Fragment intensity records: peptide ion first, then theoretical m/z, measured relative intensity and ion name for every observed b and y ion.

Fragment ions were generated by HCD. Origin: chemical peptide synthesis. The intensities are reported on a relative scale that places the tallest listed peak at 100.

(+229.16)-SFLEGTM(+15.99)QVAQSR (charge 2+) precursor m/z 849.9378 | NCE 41
175.119/71% = y1
262.151/19% = y2
317.202/100% = b1
390.210/12% = y3
461.247/25% = y4
464.271/90% = b2
497.243/5% = y9 2+
560.315/14% = y5
577.355/64% = b3
688.374/18% = y6
706.397/54% = b4
763.419/32% = b5
864.466/35% = b6
993.478/26% = y9
1011.502/5% = b7

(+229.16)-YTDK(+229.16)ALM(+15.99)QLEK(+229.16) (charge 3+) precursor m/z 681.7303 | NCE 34
376.276/86% = y1
393.234/29% = b1
483.787/29% = b4 2+
505.318/86% = y2
519.305/71% = b5 2+
575.847/100% = b6 2+
609.308/100% = b3
618.402/43% = y3
649.365/29% = b7 2+
713.394/14% = b8 2+
717.941/29% = y8 2+
746.461/29% = y4

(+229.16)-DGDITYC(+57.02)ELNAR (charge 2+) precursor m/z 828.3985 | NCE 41
175.119/45% = y1
246.156/11% = y2
345.197/26% = b1
360.199/9% = y3
402.219/8% = b2
473.283/22% = y4
517.246/100% = b3
602.326/11% = y5
630.330/30% = b4
731.377/40% = b5
762.356/5% = y6
894.441/16% = b6
925.420/7% = y7
1026.467/12% = y8
1054.471/8% = b7
1139.551/19% = y9
1183.514/8% = b8
1254.578/2% = y10
1296.598/1% = b9
1311.600/14% = y11
1410.641/1% = b10

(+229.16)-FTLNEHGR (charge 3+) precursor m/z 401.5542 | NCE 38
175.119/31% = y1
185.103/24% = y3 2+
232.140/59% = y2
306.646/1% = y5 2+
369.199/52% = y3
377.239/73% = b1
478.286/100% = b2
498.242/18% = y4
591.370/21% = b3
612.285/22% = y5
705.413/13% = b4
725.369/2% = y6
826.417/3% = y7
834.456/3% = b5

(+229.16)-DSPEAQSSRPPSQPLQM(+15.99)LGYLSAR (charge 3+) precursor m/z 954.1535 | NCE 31
175.119/44% = y1
246.156/7% = y2
333.188/7% = y3
345.197/77% = b1
432.229/63% = b2
446.272/6% = y4
594.296/100% = b9 2+
632.840/5% = y11 2+
658.325/39% = b4
666.357/10% = y6
729.362/16% = b5
734.865/5% = b12 2+
779.441/8% = y7
798.894/33% = b13 2+
837.438/14% = y15 2+
857.420/20% = b6
903.963/9% = b15 2+
926.476/14% = y8
967.992/15% = b16 2+
1041.510/5% = b17 2+
1066.549/10% = y19 2+
1102.068/9% = y20 2+
1126.563/5% = b19 2+
1167.619/5% = y10
1215.116/10% = y22 2+
1258.632/6% = y23 2+
1264.672/11% = y11
1284.638/13% = b10
1308.152/5% = b22 2+
1343.671/6% = b23 2+
1673.868/9% = y15

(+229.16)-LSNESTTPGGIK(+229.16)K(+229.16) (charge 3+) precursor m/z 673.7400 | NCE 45
343.254/100% = b1
367.270/7% = y2 2+
376.276/94% = y1
423.812/4% = y3 2+
430.286/56% = b2
452.323/9% = y4 2+
480.834/11% = y5 2+
529.360/81% = y6 2+
544.329/88% = b3
579.884/12% = y7 2+
630.408/4% = y8 2+
673.372/100% = b4
673.924/4% = y9 2+
733.534/35% = y2
760.404/66% = b5
795.467/2% = y11 2+
846.618/5% = y3
861.452/41% = b6
960.661/28% = y5
962.499/26% = b7
1057.713/100% = y6
1116.573/7% = b9
1158.761/8% = y7
1173.595/13% = b10
1259.809/6% = y8
1286.679/6% = b11
1346.841/5% = y9

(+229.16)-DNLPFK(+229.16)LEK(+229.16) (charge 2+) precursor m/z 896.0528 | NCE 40
345.197/50% = b1
376.276/41% = y1
459.240/100% = b2
488.334/3% = y4 2+
505.318/21% = y2
561.868/2% = y5 2+
572.324/51% = b3
587.355/7% = b6 2+
610.394/29% = y6 2+
618.402/24% = y3
643.897/3% = b7 2+
666.936/5% = y7 2+
669.377/10% = b4
708.419/4% = b8 2+
723.958/10% = y8 2+
816.445/12% = b5
975.660/15% = y4
1122.729/8% = y5
1173.703/17% = b6
1219.781/54% = y6
1286.787/7% = b7
1332.865/6% = y7
1415.830/6% = b8
1446.908/6% = y8

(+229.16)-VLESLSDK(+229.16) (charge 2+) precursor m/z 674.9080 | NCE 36
329.239/63% = b1
376.276/100% = y1
442.323/22% = b2
491.303/10% = y2
571.365/36% = b3
578.335/28% = y3
658.397/22% = b4
691.419/15% = y4
771.481/11% = b5
778.451/29% = y5
907.493/19% = y6
973.540/41% = b7
1020.577/42% = y7

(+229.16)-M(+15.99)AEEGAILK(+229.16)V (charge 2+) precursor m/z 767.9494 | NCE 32
377.206/62% = b1
448.243/22% = b2
475.344/79% = y2
577.285/24% = b3
588.428/78% = y3
701.512/38% = y4
706.328/28% = b4
709.410/100% = b9 2+
763.349/10% = b5
772.549/19% = y5
829.571/69% = y6
834.386/22% = b6
947.471/21% = b7
958.613/42% = y7
1060.555/12% = b8
1087.656/24% = y8
1158.693/47% = y9